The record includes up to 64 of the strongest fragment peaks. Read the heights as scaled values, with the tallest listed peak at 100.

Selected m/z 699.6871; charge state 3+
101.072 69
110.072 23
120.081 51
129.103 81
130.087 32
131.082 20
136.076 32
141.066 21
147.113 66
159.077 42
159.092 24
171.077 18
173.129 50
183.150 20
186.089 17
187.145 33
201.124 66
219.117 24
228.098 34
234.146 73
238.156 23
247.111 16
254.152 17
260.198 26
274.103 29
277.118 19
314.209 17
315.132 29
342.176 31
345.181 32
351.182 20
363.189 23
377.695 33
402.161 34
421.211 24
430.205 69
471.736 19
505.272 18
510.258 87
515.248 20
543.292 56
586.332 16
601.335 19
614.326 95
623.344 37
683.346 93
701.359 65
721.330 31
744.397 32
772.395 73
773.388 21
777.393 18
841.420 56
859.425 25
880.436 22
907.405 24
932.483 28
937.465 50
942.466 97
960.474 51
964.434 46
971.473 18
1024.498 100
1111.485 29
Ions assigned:
147.113  y1
234.146  y2
363.189  y3
510.258  y4
623.344  y5
880.436  y7
937.465  y8
1024.498  y9
430.205  b4
543.292  b5
614.326  b6
701.359  b7
351.182  b7++
772.395  b8
859.425  b9
960.474  b10
129.103  y1-H2O
130.087  y1-NH3
345.181  y3-H2O
683.346  b7-H2O
342.176  b7-H2O++
377.695  b8-H2O++
841.420  b9-H2O
421.211  b9-H2O++
942.466  b10-H2O
471.736  b10-H2O++
586.332  a6
744.397  a8
932.483  a10
131.082  AS-CO internal
141.066  AS-H2O internal
159.077  AS internal
173.129  IS-CO internal
201.124  IS internal
274.103  ASD internal
277.118  FE internal
315.132  GEQ internal
402.161  SGEQ internal
101.072  immonium Q
120.081  immonium F
Peptide candidates:
- RASDLASASTISGEQIFESK, probability 0.99
Modifications: none | Chemical formula: C88H145N25O34 | Backbone bonds with an ion: 15 of 19 | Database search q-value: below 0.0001 | Protein's organism: Neurospora crassa

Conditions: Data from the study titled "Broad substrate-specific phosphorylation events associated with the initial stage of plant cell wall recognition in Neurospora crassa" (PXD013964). Organism: Neurospora crassa. Sample conditions: strain: FGSC 2489; genotype: wild type; medium: Vogel's salts, pre-grown on 2% sucrose; treatment: cellobiose; dose: 0.5%; time: 2 minute. Peptides were produced with trypsin as the protease. The peptides were measured on Q Exactive.